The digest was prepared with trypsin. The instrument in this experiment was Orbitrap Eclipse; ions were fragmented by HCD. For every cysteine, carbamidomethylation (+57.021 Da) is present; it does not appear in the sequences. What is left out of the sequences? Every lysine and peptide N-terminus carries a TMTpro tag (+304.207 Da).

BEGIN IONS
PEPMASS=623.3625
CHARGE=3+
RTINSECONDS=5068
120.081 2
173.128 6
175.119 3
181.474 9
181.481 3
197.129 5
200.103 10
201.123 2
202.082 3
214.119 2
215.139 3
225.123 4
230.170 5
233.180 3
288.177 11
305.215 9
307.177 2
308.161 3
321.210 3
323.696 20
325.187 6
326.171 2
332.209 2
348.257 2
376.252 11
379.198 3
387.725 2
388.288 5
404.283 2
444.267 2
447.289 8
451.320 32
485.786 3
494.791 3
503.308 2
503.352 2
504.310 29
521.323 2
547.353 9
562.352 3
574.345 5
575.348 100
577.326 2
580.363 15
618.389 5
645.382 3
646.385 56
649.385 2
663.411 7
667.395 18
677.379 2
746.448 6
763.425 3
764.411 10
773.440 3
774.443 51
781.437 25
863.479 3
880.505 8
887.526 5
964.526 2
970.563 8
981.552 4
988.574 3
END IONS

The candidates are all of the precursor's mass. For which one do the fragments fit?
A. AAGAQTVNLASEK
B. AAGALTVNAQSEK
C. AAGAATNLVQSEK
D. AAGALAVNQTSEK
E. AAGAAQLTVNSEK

Answer: E
Matched b and y ions: 7 for A, 7 for B, 8 for C, 7 for D and 14 for E.

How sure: high
Peak identities:
173.128,int. TV-CO
197.129,int. LT-H2O
200.103,int. AQ
201.123,int. TV
202.082,int. NS
214.119,int. VN
215.139,int. LT
305.215,tag ion
348.257,a1
376.252,b1
447.289,b2
451.320,y1
504.310,b3
547.353,a4
562.352,y2-H2O
575.348,b4
580.363,y2
618.389,a5
646.385,b5
649.385,y3-H2O
667.395,y3
746.448,a6
763.425,y4-H2O
764.411,y4-NH3
774.443,b6
781.437,y4
863.479,y5-NH3
880.505,y5
887.526,b7
964.526,y6-NH3
970.563,b8-H2O
981.552,y6
988.574,b8